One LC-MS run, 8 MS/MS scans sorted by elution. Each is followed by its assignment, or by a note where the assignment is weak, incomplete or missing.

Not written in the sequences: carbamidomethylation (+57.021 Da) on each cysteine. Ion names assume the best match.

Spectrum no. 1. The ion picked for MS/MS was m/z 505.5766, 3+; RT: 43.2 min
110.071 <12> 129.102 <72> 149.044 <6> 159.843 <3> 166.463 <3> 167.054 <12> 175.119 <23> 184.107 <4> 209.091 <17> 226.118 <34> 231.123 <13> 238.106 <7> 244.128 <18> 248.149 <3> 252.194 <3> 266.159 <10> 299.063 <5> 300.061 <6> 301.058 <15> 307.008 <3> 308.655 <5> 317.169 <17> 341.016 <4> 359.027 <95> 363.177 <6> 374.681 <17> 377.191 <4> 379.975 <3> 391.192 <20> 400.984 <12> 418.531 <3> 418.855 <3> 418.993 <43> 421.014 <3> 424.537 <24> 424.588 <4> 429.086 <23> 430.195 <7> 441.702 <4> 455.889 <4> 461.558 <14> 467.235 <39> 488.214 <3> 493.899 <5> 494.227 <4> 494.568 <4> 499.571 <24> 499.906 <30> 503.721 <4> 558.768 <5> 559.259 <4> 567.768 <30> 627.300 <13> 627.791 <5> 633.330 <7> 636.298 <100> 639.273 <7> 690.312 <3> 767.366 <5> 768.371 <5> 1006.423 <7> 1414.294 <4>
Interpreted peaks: 175.119 (y1+ +R), 391.192 (y3+ +SE), 633.330 (y5+ +KN), 317.169 (y5++), 374.681 (y6++ +D), 503.721 (y8++ +EE), 567.768 (y9++ +K), 636.298 (y10++ +H), 424.537 (y10+++), 467.235 (y11+++ +K), 244.128 (b2+ +DK), 767.366 (b6+), 441.702 (b7++ +D), 488.214 (y4-NH3+), 308.655 (y5-NH3++), 430.195 (y7-H2O++), 558.768 (y9-H2O++), 559.259 (y9-NH3++), 627.300 (y10-H2O++), 627.791 (y10-NH3++), 226.118 (b2-H2O+), 363.177 (b3-H2O+), 499.571 (parent-H2O+++), 499.906 (parent-NH3+++), 266.159 (int KH), 110.071 (Imm-H)
Rank 1: DKHKEEDKNSER (firm)
Chemical formula: C60H99N21O25 | Precursor neutral mass: 1513.708 Da

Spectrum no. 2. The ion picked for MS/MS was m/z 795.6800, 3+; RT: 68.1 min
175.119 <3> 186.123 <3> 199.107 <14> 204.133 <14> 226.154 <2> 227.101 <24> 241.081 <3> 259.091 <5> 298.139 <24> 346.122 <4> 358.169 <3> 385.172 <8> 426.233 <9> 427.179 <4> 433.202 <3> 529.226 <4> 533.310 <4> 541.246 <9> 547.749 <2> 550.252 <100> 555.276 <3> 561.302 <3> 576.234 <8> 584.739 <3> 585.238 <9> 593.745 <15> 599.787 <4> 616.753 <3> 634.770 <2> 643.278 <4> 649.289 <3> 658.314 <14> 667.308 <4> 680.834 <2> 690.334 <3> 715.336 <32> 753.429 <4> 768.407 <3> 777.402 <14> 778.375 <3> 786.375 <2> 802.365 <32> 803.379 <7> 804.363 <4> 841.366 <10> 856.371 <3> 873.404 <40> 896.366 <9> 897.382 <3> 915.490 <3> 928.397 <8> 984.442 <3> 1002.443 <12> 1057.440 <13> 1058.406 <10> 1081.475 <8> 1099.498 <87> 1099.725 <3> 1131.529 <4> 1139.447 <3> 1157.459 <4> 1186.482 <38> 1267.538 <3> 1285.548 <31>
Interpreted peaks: 204.133 (y2+ +GK), 433.202 (y4+ +ND), 658.314 (y6+ +PQ), 715.336 (y7+ +G), 358.169 (y7++), 802.365 (y8+ +S), 873.404 (y9+ +A), 1002.443 (y10+ +E), 1099.498 (y11+ +P), 550.252 (y11++), 599.787 (y12++ +V), 226.154 (b2+ +KP), 426.233 (b4+ +AE), 555.276 (b5+ +E), 841.366 (b8+ +GND), 928.397 (b9+ +S), 1057.440 (b10+ +E), 529.226 (b10++), 1186.482 (b11+ +E), 593.745 (b11++), 1285.548 (b12+ +V), 643.278 (b12++), 186.123 (y2-H2O+), 856.371 (y9-NH3+), 984.442 (y10-H2O+), 541.246 (y11-H2O++), 298.139 (b6-NH3++), 584.739 (b11-H2O++), 1267.538 (b12-H2O+), 634.770 (b12-NH3++), 199.107 (int PE-CO), 227.101 (int PE), 241.081 (int EE-H2O), 259.091 (int EE), 346.122 (int SEE), 385.172 (int PEAS), 427.179 (int PAEE), 585.238 (b11-H2O++ isotope)
Rank 1: KPAEEGNDSEEVPEASGPQNDGK at M+1 (good)
Chemical formula: C96H150N28O43 | Precursor neutral mass: 2384.018 Da (M+1 peak)

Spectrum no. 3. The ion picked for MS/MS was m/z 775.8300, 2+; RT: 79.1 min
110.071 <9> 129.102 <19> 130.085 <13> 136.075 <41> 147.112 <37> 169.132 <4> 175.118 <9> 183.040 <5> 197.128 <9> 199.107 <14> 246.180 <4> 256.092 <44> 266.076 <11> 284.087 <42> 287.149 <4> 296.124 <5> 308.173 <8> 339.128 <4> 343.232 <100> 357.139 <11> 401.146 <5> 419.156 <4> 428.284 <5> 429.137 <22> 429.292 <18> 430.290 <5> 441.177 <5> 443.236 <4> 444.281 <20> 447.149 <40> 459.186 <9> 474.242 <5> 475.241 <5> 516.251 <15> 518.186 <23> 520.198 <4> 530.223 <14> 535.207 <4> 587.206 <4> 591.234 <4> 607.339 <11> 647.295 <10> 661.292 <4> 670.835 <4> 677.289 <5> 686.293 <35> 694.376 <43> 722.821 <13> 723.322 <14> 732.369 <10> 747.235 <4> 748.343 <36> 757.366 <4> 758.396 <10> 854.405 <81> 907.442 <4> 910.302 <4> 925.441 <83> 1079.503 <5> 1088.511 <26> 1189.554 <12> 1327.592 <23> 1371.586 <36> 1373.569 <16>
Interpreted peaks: 147.112 (y1+ +K), 246.180 (y2+ +V), 343.232 (y3+ +P), 444.281 (y4+ +T), 607.339 (y5+ +Y), 694.376 (y6+ +S), 854.405 (y7+ +C), 925.441 (y8+ +A), 1088.511 (y9+ +Y), 1189.554 (y10+ +T), 129.102 (y1-H2O+), 130.085 (y1-NH3+), 169.132 (int PV-CO), 197.128 (int PV), 199.107 (int TP), 136.075 (Imm-Y)
Rank 1: [+42.0106]-M[+15.9949]DGTYACSYTPVK (firm)
Chemical formula: C66H99N15O24S2 | Precursor neutral mass: 1549.645 Da

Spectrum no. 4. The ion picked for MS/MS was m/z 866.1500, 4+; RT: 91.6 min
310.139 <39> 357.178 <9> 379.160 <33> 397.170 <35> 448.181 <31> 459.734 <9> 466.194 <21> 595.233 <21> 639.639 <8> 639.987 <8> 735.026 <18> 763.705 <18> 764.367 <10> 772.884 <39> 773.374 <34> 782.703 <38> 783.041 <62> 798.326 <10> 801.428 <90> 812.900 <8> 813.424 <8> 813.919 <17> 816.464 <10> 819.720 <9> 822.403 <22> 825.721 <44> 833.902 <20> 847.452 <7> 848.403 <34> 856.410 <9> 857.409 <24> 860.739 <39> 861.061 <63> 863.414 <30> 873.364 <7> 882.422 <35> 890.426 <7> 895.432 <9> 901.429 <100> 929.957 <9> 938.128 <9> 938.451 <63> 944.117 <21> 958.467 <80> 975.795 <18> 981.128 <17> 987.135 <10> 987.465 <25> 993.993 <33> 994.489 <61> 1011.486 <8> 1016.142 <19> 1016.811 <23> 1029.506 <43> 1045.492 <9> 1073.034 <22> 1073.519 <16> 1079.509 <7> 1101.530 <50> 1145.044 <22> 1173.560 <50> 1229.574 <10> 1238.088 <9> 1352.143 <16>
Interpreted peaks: 459.734 (y7++), 772.884 (y13++), 929.957 (y16++ +EGK), 958.467 (y17++ +G), 993.993 (y18++ +A), 1029.506 (y19++ +A), 1073.034 (y20++ +S), 1101.530 (y21++ +G), 1145.044 (y22++ +S), 763.705 (y22+++), 1173.560 (y23++ +G), 782.703 (y23+++), 1238.088 (y24++ +E), 825.721 (y24+++), 863.414 (y25+++ +L), 882.422 (y26+++ +G), 901.429 (y27+++ +G), 944.117 (y28+++ +Q), 987.135 (y29+++ +E), 1016.142 (y30+++ +S), 873.364 (b9+), 764.367 (y13-NH3++), 1229.574 (y24-NH3++), 310.139 (b3-H2O+), 397.170 (b4-H2O+), 798.326 (b8-H2O+), 357.178 (int GGLE), 783.041 (y23+++ isotope), 987.465 (y29+++ isotope), 994.489 (y18++ isotope)
Rank 1: EPTSSEQGGLEGSGSAAGEGKPALSEEERQEQTK at M+1 (good)
Chemical formula: C139H226N42O61 | Precursor neutral mass: 3460.571 Da (M+1 peak)

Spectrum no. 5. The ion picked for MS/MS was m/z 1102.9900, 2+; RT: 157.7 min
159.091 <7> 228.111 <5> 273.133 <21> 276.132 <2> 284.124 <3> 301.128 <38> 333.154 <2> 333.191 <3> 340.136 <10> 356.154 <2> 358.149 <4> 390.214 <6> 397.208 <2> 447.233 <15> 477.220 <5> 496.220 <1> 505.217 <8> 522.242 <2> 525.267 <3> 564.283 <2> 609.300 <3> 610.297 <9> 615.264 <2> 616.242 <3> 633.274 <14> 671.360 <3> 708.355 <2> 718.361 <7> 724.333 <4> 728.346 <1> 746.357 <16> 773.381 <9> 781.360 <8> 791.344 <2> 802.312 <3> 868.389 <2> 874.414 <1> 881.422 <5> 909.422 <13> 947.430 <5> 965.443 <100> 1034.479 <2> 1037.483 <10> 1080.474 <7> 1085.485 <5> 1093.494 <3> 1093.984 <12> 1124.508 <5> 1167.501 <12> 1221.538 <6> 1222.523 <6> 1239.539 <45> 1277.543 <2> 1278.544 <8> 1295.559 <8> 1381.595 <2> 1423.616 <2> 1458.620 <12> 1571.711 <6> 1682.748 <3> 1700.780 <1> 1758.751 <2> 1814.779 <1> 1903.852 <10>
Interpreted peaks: 333.191 (y2+ +WK), 390.214 (y3+ +G), 447.233 (y4+ +G), 610.297 (y5+ +Y), 724.333 (y6+ +N), 781.360 (y7+ +G), 868.389 (y8+ +S), 965.443 (y9+ +P), 1080.474 (y10+ +D), 1167.501 (y11+ +S), 1295.559 (y12+ +Q), 1458.620 (y13+ +Y), 1571.711 (y14+ +L), 1903.852 (y17+ +GFQ), 301.128 (b2+ +HY), 358.149 (b3+ +G), 505.217 (b4+ +F), 633.274 (b5+ +Q), 746.357 (b6+ +L), 909.422 (b7+ +Y), 1037.483 (b8+ +Q), 1124.508 (b9+ +S), 1239.539 (b10+ +D), 1423.616 (b12+ +PS), 1814.779 (b16+), 947.430 (y9-H2O+), 1277.543 (y12-H2O+), 1278.544 (y12-NH3+), 1682.748 (y15-NH3+), 340.136 (b3-H2O+), 615.264 (b5-H2O+), 616.242 (b5-NH3+), 728.346 (b6-H2O+), 1221.538 (b10-H2O+), 273.133 (a2+), 477.220 (a4+), 718.361 (a6+), 881.422 (a7+), 1093.494 (parent-H2O++), 1093.984 (parent-NH3++), 276.132 (int FQ), 333.154 (int GFQ), 356.154 (int PSGN), 496.220 (int YGFQ), 159.091 (Imm-W)
Rank 1: HYGFQLYQSDPSGNYGGWK at M+1 (good)
Chemical formula: C102H134N26O30 | Precursor neutral mass: 2203.965 Da (M+1 peak)

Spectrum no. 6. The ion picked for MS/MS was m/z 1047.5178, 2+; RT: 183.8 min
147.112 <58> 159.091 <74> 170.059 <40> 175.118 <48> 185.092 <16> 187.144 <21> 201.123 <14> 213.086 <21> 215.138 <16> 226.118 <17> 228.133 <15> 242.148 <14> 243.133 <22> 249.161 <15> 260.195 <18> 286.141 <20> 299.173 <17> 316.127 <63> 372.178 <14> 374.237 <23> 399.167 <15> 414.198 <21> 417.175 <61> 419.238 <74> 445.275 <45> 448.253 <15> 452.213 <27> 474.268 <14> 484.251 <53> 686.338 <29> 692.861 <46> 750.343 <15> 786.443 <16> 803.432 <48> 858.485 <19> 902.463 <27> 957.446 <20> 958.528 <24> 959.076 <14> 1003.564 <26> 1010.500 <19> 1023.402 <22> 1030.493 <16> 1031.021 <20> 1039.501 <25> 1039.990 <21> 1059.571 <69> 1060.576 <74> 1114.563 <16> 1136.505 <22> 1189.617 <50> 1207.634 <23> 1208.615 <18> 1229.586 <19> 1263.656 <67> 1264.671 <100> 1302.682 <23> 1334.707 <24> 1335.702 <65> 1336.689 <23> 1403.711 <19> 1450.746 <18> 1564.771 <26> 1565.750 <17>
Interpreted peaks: 147.112 (y1+ +K), 260.195 (y2+ +L), 374.237 (y3+ +N), 445.275 (y4+ +A), 786.443 (y7+ +NNI), 958.528 (y9+ +TA), 1059.571 (y10+ +T), 1263.656 (y12+ +GF), 1334.707 (y13+ +A), 316.127 (b2+ +WE), 417.175 (b3+ +T), 1189.617 (y11-NH3+), 399.167 (b3-H2O+), 414.198 (int LNDA), 159.091 (Imm-W), 1060.576 (y10+ isotope), 1335.702 (y13+ isotope)
Rank 1: WETLNDAGFTTANNIANLK at M+1 (good)
Chemical formula: C92H141N25O31 | Precursor neutral mass: 2093.021 Da (M+1 peak)

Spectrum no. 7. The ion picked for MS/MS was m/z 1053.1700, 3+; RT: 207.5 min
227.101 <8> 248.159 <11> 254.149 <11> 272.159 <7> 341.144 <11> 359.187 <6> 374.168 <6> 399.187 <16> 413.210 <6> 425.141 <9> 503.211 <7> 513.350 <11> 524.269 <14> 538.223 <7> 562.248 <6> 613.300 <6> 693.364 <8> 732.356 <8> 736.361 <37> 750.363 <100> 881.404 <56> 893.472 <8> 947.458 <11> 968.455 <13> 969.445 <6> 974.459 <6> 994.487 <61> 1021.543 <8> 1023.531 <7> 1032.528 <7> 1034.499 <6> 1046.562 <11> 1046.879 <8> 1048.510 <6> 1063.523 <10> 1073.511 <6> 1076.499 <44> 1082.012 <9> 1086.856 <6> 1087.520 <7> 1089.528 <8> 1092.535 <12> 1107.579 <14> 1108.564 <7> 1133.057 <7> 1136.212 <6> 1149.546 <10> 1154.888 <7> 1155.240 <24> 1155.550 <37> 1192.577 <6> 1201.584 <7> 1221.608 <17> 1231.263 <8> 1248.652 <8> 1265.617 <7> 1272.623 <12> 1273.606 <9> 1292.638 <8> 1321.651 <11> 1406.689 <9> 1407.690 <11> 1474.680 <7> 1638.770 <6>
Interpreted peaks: 248.159 (y2+ +TK), 524.269 (y4+ +FE), 750.363 (y6+ +PE), 881.404 (y7+ +M), 994.487 (y8+ +I), 1107.579 (y9+ +I), 1221.608 (y10+ +N), 1292.638 (y11+ +A), 1406.689 (y12+ +N), 736.361 (b7+), 947.458 (b9+ +PN), 1076.499 (b10+ +E), 1272.623 (b12+ +PV), 1474.680 (b14+ +SD), 968.455 (b18++), 1082.012 (b20++ +NI), 359.187 (y3-H2O+), 732.356 (y6-H2O+), 1155.550 (b11-H2O+), 1073.511 (b20-NH3++), 227.101 (int EP), 341.144 (int PNE), 374.168 (int PEF), 399.187 (int PVSD), 413.210 (int INAN), 425.141 (int HDGD), 503.211 (int PEFE), 562.248 (int PVSDY), 1407.690 (y12+ isotope)
Rank 1: VVLHDGDPNEPVSDYINANIIMPEFETK at M+1 (fair) / VVLHDGDPNEPVSDYIN[+0.9840]ANIIMPEFETK (speculative)
Precursor neutral mass: 3156.488 Da (M+1 peak)

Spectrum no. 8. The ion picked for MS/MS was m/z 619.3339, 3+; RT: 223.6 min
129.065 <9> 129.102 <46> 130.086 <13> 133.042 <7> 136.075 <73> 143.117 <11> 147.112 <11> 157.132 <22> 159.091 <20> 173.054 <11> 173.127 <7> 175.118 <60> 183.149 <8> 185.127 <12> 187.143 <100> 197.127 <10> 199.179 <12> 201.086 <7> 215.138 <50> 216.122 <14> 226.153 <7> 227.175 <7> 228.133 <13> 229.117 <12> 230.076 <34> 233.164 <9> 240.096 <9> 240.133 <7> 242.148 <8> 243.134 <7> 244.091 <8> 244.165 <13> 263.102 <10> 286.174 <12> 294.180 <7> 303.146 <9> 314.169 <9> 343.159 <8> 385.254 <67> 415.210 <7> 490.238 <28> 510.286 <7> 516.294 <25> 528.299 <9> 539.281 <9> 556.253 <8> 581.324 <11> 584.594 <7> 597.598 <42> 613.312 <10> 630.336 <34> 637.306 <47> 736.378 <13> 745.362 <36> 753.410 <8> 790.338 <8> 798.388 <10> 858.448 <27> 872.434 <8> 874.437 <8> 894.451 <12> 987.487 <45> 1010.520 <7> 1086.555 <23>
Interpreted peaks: 175.118 (y1+ +R), 385.254 (y3+ +PL), 516.294 (y4+ +M), 630.336 (y5+ +N), 745.362 (y6+ +D), 858.448 (y7+ +L), 987.487 (y8+ +E), 1086.555 (y9+ +V), 215.138 (b2+ +TL), 286.174 (b3+ +A), 528.299 (b5+ +EI), 736.378 (b13++), 613.312 (y5-NH3+), 197.127 (b2-H2O+), 510.286 (b5-H2O+), 581.324 (b6-H2O+), 753.410 (b7-NH3+), 187.143 (a2+), 157.132 (int LA-CO), 185.127 (int LA), 201.086 (int AE), 229.117 (int VE), 230.076 (int DN), 243.134 (int EI), 314.169 (int LAE), 343.159 (int LDN)
Rank 1: TLAEIAK[+43.0058]VELDNMPLR (firm)
Chemical formula: C80H138N22O26S | Precursor neutral mass: 1854.980 Da

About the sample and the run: Sample from Homo sapiens. Recorded for this sample: material: glioblastoma cell line cells. Peptide fragmentation: HCD.